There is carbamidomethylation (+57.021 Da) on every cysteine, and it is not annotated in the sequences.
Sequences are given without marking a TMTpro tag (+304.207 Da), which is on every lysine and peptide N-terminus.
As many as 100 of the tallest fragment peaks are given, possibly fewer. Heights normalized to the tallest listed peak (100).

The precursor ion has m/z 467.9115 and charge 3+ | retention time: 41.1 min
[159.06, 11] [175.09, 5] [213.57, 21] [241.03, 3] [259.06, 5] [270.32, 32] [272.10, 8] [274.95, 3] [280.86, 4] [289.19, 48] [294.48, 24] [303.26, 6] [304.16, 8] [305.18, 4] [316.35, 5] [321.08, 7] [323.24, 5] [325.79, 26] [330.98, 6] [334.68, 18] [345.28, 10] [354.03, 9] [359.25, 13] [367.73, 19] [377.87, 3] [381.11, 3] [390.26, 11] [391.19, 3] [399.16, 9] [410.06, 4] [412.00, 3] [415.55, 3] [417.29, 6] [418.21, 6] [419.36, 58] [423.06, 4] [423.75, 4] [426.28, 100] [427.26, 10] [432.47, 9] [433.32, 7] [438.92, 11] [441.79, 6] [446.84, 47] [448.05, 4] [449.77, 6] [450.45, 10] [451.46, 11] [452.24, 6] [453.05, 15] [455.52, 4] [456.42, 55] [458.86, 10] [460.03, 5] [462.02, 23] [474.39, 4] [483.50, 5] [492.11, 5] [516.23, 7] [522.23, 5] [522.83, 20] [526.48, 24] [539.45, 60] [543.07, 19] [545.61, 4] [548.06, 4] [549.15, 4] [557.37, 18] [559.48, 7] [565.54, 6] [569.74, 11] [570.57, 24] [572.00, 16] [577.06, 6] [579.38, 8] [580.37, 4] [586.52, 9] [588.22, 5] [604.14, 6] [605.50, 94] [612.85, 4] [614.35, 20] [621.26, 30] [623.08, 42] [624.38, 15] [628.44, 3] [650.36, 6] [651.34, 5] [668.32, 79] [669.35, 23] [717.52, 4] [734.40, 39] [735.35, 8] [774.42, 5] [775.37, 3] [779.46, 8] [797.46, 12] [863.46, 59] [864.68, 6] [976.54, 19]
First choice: NWEELHNR
Conf.: almost certain, 99%
Modifications: only the fixed ones; Molecular formula: C55[13C]7H93N17[15N]2O18; Calculated monoisotopic mass: 1400.7122 Da; Error: +0.4 ppm; Explained intensity: 51%; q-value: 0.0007; Organism: Mus musculus; Residues whose order the peaks leave open: none
Fragment matches:
159.06 → Imm-W
175.09 → y(1)
270.32 → y(4)(2+)
289.19 → y(2)
334.68 → y(5)(2+)
390.26 → y(6)-18(2+)
399.16 → y(6)(2+)
419.36 → b(1)
426.28 → y(3)
427.26 → y(3) 13C
432.47 → b(4)(2+)
462.02 → precursor-18(3+)
539.45 → y(4)
557.37 → b(6)(2+)
605.50 → b(2) or b(7)-18(2+)
614.35 → b(7)(2+)
668.32 → y(5)
669.35 → y(5) 13C
734.40 → b(3)
735.35 → b(3) 13C
779.46 → y(6)-18
797.46 → y(6)
863.46 → b(4)
976.54 → b(5)

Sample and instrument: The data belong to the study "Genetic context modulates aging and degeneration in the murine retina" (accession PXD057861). The sample under study is from Mus musculus. Proteins were subjected to digestion with trypsin. Instrument = Orbitrap Eclipse; fragmentation = CID. Fragment masses are of low resolution, good to about 0.5 m/z.